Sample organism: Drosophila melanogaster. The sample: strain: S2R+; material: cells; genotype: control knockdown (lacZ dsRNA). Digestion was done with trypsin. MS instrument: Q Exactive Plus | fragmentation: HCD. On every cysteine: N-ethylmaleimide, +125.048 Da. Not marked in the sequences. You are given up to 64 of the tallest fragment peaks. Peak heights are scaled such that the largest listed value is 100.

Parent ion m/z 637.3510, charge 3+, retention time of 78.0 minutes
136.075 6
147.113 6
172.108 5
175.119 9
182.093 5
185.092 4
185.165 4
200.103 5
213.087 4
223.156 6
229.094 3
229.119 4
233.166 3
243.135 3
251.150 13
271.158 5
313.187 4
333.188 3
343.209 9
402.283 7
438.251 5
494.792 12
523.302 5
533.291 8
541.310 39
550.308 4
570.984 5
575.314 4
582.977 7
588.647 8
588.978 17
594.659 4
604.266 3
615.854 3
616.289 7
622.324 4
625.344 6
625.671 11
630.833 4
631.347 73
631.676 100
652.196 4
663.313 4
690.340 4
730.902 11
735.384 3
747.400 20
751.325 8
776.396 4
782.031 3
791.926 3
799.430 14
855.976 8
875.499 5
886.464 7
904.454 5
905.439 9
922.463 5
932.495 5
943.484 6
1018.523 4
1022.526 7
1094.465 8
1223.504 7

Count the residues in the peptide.
16 residues.

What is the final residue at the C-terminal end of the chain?
K, lysine.

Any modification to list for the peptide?
No reportable modification.

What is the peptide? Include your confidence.
1. QAIHTELELKDTEVRK | secure, 99%

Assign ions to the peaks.
147.113	y1
402.283	y3
747.400	y6
875.499	y7
438.251	y7++
494.792	y8++
615.854	y10++
730.902	y12++
799.430	y13++
533.291	y13+++
855.976	y14++
570.984	y14+++
200.103	b2
313.187	b3
922.463	b8
550.308	y9-H2O++
182.093	b2-H2O
663.313	b6-NH3
776.396	b7-NH3
904.454	b8-H2O
905.439	b8-NH3
1018.523	b9-NH3
630.833	b11-H2O++
172.108	a2
631.347	precursor-H2O+++
631.676	precursor-NH3+++
223.156	internal-IH-CO
229.119	internal-EV
243.135	internal-EL
251.150	internal-IH